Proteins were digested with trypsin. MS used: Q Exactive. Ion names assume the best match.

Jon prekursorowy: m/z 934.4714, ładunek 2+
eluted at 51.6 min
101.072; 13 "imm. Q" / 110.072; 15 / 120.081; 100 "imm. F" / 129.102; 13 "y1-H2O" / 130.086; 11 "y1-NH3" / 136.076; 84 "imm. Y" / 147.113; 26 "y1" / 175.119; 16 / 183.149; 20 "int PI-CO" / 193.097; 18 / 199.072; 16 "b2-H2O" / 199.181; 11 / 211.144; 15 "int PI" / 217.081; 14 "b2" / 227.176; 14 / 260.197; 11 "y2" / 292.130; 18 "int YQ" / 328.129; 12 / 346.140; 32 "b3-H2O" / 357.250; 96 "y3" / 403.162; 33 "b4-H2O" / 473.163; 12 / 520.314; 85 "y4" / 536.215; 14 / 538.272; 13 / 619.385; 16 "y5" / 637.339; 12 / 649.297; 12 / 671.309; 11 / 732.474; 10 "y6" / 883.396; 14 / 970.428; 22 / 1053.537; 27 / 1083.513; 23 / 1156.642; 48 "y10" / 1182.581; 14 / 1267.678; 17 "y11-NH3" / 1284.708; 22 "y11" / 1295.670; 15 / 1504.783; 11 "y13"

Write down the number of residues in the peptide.
The peptide has 16 residues.

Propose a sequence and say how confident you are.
{"ESFGYQGGYFLVYPIK": "99%"}
Likely also present: DNQDVLVLSPDSDFFR (2+, m/z 933.94): y1 175.119, b4 473.163, y7 883.396, y8 970.428, y9 1083.513, y10 1182.581, y11 1295.670